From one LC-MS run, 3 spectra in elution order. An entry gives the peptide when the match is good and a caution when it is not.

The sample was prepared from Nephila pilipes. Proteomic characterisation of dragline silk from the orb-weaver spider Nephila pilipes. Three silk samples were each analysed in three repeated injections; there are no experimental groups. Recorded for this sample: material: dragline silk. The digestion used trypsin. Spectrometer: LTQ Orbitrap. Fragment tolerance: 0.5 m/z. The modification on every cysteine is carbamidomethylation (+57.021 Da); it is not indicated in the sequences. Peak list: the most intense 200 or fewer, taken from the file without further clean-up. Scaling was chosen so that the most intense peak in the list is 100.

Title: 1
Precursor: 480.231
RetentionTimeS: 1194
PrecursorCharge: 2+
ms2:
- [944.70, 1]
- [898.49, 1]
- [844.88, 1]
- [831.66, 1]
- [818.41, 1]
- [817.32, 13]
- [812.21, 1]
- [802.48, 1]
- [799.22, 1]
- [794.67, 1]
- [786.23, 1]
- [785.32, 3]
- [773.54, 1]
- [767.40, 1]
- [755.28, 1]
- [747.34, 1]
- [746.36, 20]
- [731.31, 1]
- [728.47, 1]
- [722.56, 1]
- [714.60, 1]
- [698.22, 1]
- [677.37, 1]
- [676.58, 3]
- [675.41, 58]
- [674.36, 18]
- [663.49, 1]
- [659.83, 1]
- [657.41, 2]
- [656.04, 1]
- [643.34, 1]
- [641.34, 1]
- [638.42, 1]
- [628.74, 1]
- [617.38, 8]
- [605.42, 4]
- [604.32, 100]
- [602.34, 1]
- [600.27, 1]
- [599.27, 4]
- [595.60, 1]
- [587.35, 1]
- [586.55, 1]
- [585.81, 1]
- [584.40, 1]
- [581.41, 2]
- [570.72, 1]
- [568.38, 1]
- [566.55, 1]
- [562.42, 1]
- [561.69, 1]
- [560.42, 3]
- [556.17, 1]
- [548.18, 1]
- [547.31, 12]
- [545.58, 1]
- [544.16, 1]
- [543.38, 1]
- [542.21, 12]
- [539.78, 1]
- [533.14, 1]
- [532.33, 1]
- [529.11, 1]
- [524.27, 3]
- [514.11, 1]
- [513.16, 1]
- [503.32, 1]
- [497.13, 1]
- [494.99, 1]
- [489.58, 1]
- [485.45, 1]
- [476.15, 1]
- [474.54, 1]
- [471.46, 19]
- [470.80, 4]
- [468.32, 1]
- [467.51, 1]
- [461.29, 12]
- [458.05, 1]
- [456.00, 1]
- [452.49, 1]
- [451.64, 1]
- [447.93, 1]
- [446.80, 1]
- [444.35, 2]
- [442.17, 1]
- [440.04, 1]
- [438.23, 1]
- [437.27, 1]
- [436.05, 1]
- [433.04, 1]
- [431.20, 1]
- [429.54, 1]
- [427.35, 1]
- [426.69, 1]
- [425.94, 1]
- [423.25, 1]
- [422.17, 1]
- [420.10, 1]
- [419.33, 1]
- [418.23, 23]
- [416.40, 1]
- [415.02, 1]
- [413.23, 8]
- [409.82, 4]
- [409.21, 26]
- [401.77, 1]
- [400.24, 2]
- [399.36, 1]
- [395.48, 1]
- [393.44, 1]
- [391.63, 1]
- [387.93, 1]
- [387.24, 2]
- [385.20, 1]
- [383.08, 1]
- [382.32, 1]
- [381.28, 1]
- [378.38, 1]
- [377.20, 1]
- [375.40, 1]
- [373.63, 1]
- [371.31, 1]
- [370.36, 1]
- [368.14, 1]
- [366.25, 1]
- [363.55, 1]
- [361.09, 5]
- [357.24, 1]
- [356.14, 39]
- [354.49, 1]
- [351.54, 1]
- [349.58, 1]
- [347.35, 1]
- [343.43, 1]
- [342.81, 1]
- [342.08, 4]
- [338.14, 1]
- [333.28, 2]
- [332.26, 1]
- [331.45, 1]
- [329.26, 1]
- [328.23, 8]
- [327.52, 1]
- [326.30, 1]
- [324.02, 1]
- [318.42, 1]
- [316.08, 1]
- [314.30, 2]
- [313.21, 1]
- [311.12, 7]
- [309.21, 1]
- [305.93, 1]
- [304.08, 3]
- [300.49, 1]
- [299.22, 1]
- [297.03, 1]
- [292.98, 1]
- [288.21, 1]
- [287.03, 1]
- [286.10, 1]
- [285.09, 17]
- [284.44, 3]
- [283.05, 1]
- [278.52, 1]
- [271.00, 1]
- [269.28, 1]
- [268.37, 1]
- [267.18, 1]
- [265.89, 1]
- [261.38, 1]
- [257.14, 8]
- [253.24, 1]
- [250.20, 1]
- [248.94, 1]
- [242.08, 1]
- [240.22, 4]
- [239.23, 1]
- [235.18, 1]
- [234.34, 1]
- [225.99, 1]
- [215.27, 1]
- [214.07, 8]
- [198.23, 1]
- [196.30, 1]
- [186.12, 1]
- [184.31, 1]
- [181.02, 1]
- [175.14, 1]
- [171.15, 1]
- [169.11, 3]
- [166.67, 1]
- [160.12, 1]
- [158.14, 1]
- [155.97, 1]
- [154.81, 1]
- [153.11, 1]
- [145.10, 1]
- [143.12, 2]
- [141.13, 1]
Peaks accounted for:
mz,ion
214.07,b3
257.14,a4
285.09,b4
304.08,y2
328.23,a5
356.14,b5
357.24,b5 isotope
361.09,y3
409.21,y9++
413.23,b6
418.23,y4
419.33,y4 isotope
471.46,prec-H2O++
524.27,b7-H2O
542.21,b7
543.38,b7 isotope
547.31,y5
548.18,y5 isotope
599.27,b8
600.27,b8 isotope
604.32,y6
605.42,y6 isotope
675.41,y7
676.58,y7 isotope
746.36,y8
747.34,y8 isotope
785.32,b10
786.23,b10 isotope
817.32,y9
818.41,y9 isotope
Sequence: AAAAAGEGGER
ID confidence: very high
PTMs: none
Matched intensity: 73%
Bonds covered: 9 of 10
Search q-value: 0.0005
Species: Nephila pilipes
Order not shown by the fragments: none

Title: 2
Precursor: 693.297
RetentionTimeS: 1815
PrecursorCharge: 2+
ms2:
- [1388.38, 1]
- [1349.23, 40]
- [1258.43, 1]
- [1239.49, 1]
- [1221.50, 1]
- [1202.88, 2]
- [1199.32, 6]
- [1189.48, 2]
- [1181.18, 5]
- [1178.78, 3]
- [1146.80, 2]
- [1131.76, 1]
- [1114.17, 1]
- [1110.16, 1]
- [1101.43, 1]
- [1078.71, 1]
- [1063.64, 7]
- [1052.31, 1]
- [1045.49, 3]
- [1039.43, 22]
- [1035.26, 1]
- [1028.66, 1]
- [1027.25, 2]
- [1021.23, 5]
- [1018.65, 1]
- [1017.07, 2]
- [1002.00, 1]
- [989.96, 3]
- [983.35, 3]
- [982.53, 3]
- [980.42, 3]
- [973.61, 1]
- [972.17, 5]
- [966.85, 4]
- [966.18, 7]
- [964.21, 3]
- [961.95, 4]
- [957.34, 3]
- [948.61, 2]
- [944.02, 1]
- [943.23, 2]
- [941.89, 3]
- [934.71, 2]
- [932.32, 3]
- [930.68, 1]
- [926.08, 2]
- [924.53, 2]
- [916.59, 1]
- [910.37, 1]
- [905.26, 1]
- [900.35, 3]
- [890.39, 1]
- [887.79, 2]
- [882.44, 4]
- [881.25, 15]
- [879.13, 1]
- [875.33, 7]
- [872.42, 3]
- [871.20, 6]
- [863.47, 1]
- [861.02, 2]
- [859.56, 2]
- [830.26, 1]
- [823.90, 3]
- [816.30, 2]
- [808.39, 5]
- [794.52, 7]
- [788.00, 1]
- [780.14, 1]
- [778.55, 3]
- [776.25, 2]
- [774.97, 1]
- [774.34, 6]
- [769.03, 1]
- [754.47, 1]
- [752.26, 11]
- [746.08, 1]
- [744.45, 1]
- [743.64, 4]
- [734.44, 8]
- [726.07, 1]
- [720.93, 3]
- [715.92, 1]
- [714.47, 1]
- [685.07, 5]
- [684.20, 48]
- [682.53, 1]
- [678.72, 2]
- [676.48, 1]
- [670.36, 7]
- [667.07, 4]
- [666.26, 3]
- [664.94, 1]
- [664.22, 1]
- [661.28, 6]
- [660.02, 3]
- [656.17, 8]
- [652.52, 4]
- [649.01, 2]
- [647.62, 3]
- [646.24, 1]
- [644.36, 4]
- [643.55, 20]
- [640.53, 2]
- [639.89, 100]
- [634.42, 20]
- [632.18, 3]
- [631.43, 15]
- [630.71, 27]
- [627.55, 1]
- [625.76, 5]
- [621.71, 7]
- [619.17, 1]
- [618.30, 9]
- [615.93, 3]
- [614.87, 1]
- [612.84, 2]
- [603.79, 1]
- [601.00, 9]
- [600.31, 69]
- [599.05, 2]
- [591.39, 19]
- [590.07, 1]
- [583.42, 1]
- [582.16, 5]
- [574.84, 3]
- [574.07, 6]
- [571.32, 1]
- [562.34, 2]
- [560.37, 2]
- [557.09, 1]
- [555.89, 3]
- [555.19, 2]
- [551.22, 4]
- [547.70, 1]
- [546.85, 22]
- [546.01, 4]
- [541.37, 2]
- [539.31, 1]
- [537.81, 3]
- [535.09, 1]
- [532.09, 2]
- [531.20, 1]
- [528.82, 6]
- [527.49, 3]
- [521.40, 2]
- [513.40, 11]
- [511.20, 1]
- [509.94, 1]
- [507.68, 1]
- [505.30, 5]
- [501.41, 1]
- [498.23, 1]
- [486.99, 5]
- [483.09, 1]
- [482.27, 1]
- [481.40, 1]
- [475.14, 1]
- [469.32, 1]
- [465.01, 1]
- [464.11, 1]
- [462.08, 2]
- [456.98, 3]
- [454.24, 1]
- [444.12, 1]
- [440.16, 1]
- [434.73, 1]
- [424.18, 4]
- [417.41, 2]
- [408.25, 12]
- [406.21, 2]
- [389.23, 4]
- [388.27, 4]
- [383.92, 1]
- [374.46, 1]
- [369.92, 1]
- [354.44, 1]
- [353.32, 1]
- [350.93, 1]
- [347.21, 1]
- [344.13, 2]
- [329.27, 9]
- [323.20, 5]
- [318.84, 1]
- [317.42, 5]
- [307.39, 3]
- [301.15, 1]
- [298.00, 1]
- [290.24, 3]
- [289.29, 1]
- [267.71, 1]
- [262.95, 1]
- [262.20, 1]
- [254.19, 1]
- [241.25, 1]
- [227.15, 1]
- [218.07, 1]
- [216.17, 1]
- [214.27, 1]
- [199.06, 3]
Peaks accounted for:
mz,ion
329.27,b3-H2O
408.25,y3
505.30,b5
521.40,y4
591.39,y10-H2O++
600.31,y10++
634.42,y5
684.20,prec-H2O++
734.44,b7-H2O
752.26,b7
794.52,y6
881.25,y7
882.44,y7 isotope
982.53,y8
1039.43,y9
Sequence: VSCGTSCP(+15.99)LTCK
ID confidence: moderate

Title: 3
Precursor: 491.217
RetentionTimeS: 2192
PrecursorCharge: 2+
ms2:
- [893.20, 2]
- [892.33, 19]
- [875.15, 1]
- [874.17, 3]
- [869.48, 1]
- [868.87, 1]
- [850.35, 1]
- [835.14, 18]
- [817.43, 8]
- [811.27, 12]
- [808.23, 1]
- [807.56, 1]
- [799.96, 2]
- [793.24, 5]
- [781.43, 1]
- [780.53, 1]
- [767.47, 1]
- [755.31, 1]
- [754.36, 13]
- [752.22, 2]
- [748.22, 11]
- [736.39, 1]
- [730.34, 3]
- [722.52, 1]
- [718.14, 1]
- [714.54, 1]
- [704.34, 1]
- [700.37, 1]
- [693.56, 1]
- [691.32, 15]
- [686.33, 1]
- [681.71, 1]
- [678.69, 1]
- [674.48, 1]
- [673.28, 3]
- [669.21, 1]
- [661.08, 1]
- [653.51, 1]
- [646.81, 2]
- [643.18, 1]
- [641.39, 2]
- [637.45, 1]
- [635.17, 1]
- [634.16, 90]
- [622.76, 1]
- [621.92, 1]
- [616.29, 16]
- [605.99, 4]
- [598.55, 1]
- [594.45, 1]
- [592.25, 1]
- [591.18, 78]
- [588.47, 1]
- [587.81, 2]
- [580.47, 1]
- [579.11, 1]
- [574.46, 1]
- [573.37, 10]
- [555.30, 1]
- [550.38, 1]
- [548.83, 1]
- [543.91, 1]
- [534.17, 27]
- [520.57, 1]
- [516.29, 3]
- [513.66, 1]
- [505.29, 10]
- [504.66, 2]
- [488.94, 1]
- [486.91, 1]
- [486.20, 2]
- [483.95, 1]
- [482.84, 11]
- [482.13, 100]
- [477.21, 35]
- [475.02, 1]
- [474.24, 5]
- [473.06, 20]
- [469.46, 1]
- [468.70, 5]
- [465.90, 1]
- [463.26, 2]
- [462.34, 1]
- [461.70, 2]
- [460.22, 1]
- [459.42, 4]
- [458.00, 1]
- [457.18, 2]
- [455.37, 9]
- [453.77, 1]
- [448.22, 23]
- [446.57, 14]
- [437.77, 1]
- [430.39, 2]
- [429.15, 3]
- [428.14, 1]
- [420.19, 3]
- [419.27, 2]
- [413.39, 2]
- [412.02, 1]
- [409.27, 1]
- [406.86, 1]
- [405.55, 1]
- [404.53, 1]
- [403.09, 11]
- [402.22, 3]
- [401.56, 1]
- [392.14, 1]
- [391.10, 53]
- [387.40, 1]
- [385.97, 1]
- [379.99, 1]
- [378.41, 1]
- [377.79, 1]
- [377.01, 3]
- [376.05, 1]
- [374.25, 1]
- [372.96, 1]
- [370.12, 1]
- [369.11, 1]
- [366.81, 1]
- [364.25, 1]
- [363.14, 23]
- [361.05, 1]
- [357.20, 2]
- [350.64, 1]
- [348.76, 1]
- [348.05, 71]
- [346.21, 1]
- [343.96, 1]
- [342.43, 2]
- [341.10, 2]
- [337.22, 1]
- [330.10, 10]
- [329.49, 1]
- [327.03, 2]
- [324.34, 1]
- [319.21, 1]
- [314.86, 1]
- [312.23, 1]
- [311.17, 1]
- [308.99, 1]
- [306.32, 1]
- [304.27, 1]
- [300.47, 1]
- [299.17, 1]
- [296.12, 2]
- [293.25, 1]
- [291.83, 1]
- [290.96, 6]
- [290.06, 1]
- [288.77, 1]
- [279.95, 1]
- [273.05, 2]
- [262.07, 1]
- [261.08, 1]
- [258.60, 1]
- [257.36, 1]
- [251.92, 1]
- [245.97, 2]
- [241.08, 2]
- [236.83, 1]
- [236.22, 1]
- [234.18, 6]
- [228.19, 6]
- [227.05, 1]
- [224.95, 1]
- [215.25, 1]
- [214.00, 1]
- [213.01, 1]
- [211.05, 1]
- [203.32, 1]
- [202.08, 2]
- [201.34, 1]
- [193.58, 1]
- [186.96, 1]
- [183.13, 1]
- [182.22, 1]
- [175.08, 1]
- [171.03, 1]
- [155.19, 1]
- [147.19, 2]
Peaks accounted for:
mz,ion
147.19,y2
228.19,b3
234.18,y3
290.96,y4
330.10,y5-H2O
348.05,y5
363.14,a4
391.10,b4
392.14,b4 isotope
420.19,a5
448.22,b5
477.21,y6
482.13,prec-H2O++
505.29,b6
516.29,y7-H2O
534.17,y7
591.18,y8
592.25,y8 isotope
616.29,b7-H2O
634.16,b7
635.17,b7 isotope
673.28,b8-H2O
691.32,b8
730.34,b9-H2O
748.22,b9
754.36,y9
755.31,y9 isotope
793.24,y10-H2O
811.27,y10
817.43,b10-H2O
835.14,b10
892.33,b11
893.20,b11 isotope
Sequence: GLGYGGEGGSGA
ID confidence: very high
PTMs: none
Matched intensity: 76%
Bonds covered: 10 of 11
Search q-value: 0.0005
Order not shown by the fragments: G1-L2